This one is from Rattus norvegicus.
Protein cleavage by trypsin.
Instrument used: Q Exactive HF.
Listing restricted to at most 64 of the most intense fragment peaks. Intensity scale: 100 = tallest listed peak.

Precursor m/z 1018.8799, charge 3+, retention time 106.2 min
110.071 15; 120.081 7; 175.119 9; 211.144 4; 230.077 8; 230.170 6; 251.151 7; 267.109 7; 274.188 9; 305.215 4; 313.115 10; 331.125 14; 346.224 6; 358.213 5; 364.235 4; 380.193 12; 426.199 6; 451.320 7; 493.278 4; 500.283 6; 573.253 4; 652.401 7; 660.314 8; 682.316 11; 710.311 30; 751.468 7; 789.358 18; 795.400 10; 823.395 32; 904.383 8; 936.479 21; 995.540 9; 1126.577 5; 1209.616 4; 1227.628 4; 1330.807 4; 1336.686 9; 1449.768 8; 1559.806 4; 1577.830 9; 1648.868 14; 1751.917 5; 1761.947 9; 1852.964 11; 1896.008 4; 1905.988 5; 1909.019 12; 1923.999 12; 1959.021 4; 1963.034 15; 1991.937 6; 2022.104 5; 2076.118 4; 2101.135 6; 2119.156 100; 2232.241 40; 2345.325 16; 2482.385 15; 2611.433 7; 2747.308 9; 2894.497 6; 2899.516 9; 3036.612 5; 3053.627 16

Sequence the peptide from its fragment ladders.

The precursor m/z of 1018.8799 at charge 3+ translates to a neutral mass of 3053.618 Da.

y series, read from the C-terminus, beginning at water plus a proton (19.018):
y1 175.119: +156.101 = R
y2 274.188: +99.069 = V
y4 500.283: +226.095 = a gap (could be E + P, in either order)
y5 660.314: +160.031 = C(+57.02)
y6 789.358: +129.044 = E
y7 904.383: +115.025 = D
y8 1336.686: +432.303 = K(+304.21)
y9 1449.768: +113.082 = L/I
y10 1577.830: +128.062 = Q
y11 1648.868: +71.038 = A
y12 1761.947: +113.079 = L/I
y13 1909.019: +147.072 = F
y14 2022.104: +113.085 = L/I
y15 2119.156: +97.052 = P
y16 2232.241: +113.085 = L/I
y17 2345.325: +113.084 = L/I
y18 2482.385: +137.060 = H
y19 2611.433: +129.048 = E
Last y ion to MH+: 443.19 = a gap that this step does not resolve

b ladder, starting at 1.007 for a proton, read from the N-terminus:
b2 230.077: +229.070 = a gap (could be D + N, in either order)
b3 331.125: +101.048 = T
b5 573.253: +242.128 = a gap (could be E + L/I, in either order)
b6 710.311: +137.058 = H
b7 823.395: +113.084 = L/I
b8 936.479: +113.084 = L/I

The complement of y 2611.433 lies 113.07 from b 331.125: L/I

These steps get as far as [229.070]TLEHLLPLFLAQLK(tmtpro)DEC(cam)[226.095]VR, leaving the gaps open. L = Leu or Ile.

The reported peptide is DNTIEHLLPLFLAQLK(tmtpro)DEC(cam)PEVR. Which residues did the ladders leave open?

229.070 = DN (calculated 229.070)
226.095 = PE (calculated 226.095)
Calculated mass 3053.618 Da; observed 3053.618 Da.

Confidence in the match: high, 99%
Peak assignments:
110.071 → imm(H)
120.081 → imm(F)
175.119 → y_1
211.144 → LP internal
230.077 → b_2
251.151 → HL internal
267.109 → EH internal
274.188 → y_2
305.215 → whole tag
313.115 → b_3-H2O
331.125 → b_3
358.213 → PLF internal
364.235 → HLL internal
380.193 → IEH internal
426.199 → b_4-H2O
493.278 → IEHL internal
500.283 → y_4
573.253 → b_5
660.314 → y_5
682.316 → a_6
710.311 → b_6
789.358 → y_6
795.400 → a_7
823.395 → b_7
904.383 → y_7
936.479 → b_8
1336.686 → y_8
1449.768 → y_9
1559.806 → y_10-H2O
1577.830 → y_10
1648.868 → y_11
1761.947 → y_12
1909.019 → y_13
2022.104 → y_14
2101.135 → y_15-H2O
2119.156 → y_15
2232.241 → y_16
2345.325 → y_17
2482.385 → y_18
2611.433 → y_19